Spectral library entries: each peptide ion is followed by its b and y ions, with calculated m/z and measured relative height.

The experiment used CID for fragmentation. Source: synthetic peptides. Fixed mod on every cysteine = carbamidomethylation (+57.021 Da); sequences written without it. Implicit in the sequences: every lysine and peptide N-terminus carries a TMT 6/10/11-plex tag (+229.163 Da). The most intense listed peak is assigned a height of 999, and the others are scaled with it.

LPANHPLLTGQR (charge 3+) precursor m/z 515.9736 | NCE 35
peak 392.74 999 (y7^2)
peak 784.47 799 (y7)
peak 381.73 679 (b5^2)
peak 625.39 589 (b4)
peak 762.45 430 (b5)
peak 574.33 330 (y5)
peak 461.25 280 (y4)
peak 486.80 240 (b7^2)
peak 543.34 150 (b8^2)
peak 687.41 150 (y6)
peak 360.20 110 (y3)
peak 343.25 80 (b1)
peak 430.25 70 (b6^2)
peak 602.33 60 (y11^2)
peak 686.40 60 (b11^2)
peak 593.86 40 (b9^2)
peak 344.21 20 (y6^2)
peak 553.81 20 (y10^2)
peak 622.37 20 (b10^2)
peak 175.12 10 (y1)

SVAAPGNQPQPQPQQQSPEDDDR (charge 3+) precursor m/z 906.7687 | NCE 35
peak 954.52 999 (b8)
peak 657.78 969 (y11^2)
peak 770.34 929 (y13^2)
peak 1179.63 859 (b10)
peak 558.34 679 (b4)
peak 882.89 629 (y15^2)
peak 746.30 589 (y6)
peak 833.33 569 (y7)
peak 1404.74 440 (b12)
peak 1080.98 320 (y19^2)
peak 1314.56 320 (y11)
peak 946.92 230 (y16^2)
peak 1539.67 210 (y13)
peak 826.46 200 (b7)
peak 834.37 200 (y14^2)
peak 487.31 180 (b3)
peak 1089.44 120 (y9)
peak 649.24 100 (y5)
peak 961.39 100 (y8)
peak 416.27 60 (b2)
peak 520.20 60 (y4)
peak 405.17 50 (y3)
peak 609.26 50 (y10^2)
peak 1003.94 50 (y17^2)
peak 1116.50 40 (y20^2)
peak 1764.78 40 (y15)
peak 290.15 30 (y2)
peak 655.40 20 (b5)
peak 712.42 20 (b6)
peak 1201.55 20 (y22^2)
peak 317.20 10 (b1)
peak 545.23 10 (y9^2)
peak 721.81 10 (y12^2)
peak 1217.50 10 (y10)
peak 1442.61 10 (y12)
peak 1629.85 10 (b14)
peak 1757.91 10 (b15)

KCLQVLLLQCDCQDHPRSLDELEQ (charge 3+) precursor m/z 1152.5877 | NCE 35
peak 1117.08 999 (b14^2)
peak 1086.54 931 (y9)
peak 1185.61 694 (b15^2)
peak 1087.67 593 (b5)
peak 657.42 559 (b7^2)
peak 1223.60 440 (y10)
peak 600.88 390 (b6^2)
peak 494.80 305 (b4^2)
peak 544.34 288 (b5^2)
peak 713.96 288 (b8^2)
peak 915.52 288 (b11^2)
peak 1313.84 254 (b7)
peak 1200.75 220 (b6)
peak 1426.92 220 (b8)
peak 777.99 203 (b9^2)
peak 1059.57 203 (b13^2)
peak 1469.76 186 (b20^2)
peak 988.60 152 (b4)
peak 1830.04 152 (b11)
peak 587.43 136 (b1)
peak 989.49 136 (y8)
peak 995.54 119 (b12^2)
peak 1554.98 119 (b9)
peak 1071.96 102 (y17^2)
peak 1338.63 85 (y11)
peak 813.86 68 (y13^2)
peak 858.01 68 (b10^2)
peak 860.54 68 (b3)
peak 951.39 68 (y15^2)
peak 1128.50 68 (y18^2)
peak 1626.72 68 (y13)
peak 1741.74 68 (y14)
peak 746.36 51 (y6)
peak 871.38 51 (y14^2)
peak 1015.42 51 (y16^2)
peak 1312.19 51 (b17^2)
peak 1412.25 51 (b19^2)
peak 1466.69 51 (y12)
peak 1534.28 51 (b21^2)
peak 1590.82 51 (b22^2)
peak 1655.34 51 (b23^2)
peak 1901.78 51 (y15)
peak 430.78 34 (b3^2)
peak 543.77 34 (y9^2)
peak 612.30 34 (y10^2)
peak 747.46 34 (b2)
peak 1234.14 34 (b16^2)
peak 1298.61 34 (y21^2)
peak 1355.15 34 (y22^2)
peak 1355.70 34 (b18^2)
peak 1715.01 34 (b10)
peak 669.82 17 (y11^2)
peak 1185.05 17 (y19^2)
peak 1435.17 17 (y23^2)

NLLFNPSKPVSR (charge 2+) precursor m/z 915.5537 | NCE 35
peak 999.61 999 (y7)
peak 831.49 709 (b5)
peak 570.38 579 (b3)
peak 1260.73 559 (y9)
peak 1113.66 519 (y8)
peak 717.45 450 (b4)
peak 457.30 430 (b2)
peak 458.27 360 (y4)
peak 1373.81 360 (y10)
peak 344.21 330 (b1)
peak 1372.84 160 (b8)
peak 687.41 140 (y10^2)
peak 815.53 110 (y5)
peak 784.98 100 (b10^2)
peak 828.50 100 (b11^2)
peak 1486.89 100 (y11)
peak 743.95 80 (y11^2)
peak 1655.99 50 (b11)
peak 500.31 40 (y7^2)
peak 902.56 40 (y6)
peak 1015.58 40 (b7)
peak 630.87 30 (y9^2)
peak 735.45 30 (b9^2)
peak 1568.96 30 (b10)
peak 557.33 20 (y8^2)
peak 1469.89 20 (b9)
peak 262.15 10 (y2)
peak 361.22 10 (y3)

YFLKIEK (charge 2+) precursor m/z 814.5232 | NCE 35
peak 618.40 999 (y3)
peak 1252.77 749 (b6)
peak 376.28 609 (y1)
peak 1235.81 569 (y6)
peak 1010.64 559 (b4)
peak 626.89 490 (b6^2)
peak 975.66 480 (y4)
peak 505.32 460 (y2)
peak 1123.73 350 (b5)
peak 393.23 330 (b1)
peak 1088.74 300 (y5)
peak 540.30 290 (b2)
peak 653.39 260 (b3)
peak 488.33 130 (y4^2)
peak 505.83 100 (b4^2)
peak 562.37 100 (b5^2)
peak 544.88 80 (y5^2)

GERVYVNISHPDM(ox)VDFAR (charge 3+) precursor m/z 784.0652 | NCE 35
peak 607.32 999 (y5)
peak 692.88 999 (b10^2)
peak 798.92 777 (b12^2)
peak 979.49 777 (b15^2)
peak 966.43 666 (y8)
peak 393.22 444 (y3)
peak 754.36 444 (y6)
peak 624.35 333 (b9^2)
peak 967.98 333 (y16^2)
peak 1088.54 333 (b17^2)
peak 580.83 222 (b8^2)
peak 1247.69 222 (b9)
peak 483.72 111 (y8^2)
peak 524.29 111 (b7^2)
peak 552.25 111 (y9^2)
peak 872.44 111 (b13^2)